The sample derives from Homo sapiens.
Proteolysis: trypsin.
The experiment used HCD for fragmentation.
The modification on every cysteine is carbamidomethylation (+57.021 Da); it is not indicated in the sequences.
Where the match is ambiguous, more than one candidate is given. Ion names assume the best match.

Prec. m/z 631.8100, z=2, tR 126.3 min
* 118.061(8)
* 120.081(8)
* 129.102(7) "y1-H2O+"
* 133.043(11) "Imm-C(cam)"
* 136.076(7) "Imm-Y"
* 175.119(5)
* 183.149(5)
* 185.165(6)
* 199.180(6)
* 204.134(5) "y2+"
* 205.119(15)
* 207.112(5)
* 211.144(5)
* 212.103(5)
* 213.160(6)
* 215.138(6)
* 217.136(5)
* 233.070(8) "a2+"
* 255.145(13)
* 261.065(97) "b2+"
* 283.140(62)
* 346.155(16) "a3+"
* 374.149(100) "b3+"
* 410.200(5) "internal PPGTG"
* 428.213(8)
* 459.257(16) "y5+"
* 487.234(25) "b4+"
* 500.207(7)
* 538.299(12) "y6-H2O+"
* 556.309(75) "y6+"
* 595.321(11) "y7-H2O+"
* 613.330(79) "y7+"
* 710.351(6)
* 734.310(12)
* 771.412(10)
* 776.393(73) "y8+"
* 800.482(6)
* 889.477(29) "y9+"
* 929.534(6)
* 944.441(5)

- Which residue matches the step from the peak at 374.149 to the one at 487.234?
  Observed 113.085, residue mass 113.084, matched to leucine or isoleucine (L/I).

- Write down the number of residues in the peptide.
  The peptide has 12 residues.

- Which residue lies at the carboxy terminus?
  K, that is, lysine.

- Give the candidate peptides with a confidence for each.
  (carb)-GCLLYGPPGTGK (confidence 90%)

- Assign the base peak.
  For m/z 374.149, the assignment is b3+: the first 3 residues (GCL), charge 1+.